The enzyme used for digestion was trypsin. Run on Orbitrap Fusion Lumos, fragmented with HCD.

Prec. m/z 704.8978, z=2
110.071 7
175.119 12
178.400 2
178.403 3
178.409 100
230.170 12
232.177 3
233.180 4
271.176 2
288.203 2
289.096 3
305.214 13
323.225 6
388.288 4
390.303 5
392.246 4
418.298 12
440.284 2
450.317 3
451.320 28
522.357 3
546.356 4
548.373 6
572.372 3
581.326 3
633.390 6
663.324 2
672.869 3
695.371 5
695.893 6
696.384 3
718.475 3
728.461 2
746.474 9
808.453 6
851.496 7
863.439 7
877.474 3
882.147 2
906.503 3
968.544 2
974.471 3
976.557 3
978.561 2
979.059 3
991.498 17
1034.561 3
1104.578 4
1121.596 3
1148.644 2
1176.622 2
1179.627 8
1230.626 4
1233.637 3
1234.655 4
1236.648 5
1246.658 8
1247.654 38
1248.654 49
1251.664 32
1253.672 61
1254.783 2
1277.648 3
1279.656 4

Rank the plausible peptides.
(tmtpro)-IQSLC(cam)QSLR (confidence 99%)

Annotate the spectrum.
{"175.119": "y1", "271.176": "y2-17", "288.203": "y2", "305.214": "whole tag", "390.303": "a1", "418.298": "b1", "546.356": "b2", "633.390": "b3", "663.324": "y5", "695.893": "parent-18^2", "696.384": "parent-17^2", "718.475": "a4", "728.461": "b4-18", "746.474": "b4", "863.439": "y7", "906.503": "b5", "974.471": "y8-17", "991.498": "y8", "1034.561": "b6", "1121.596": "b7"}

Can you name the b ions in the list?
b1, b2, b3, b4, b5, b6 and b7.

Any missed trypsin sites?
The peptide contains none.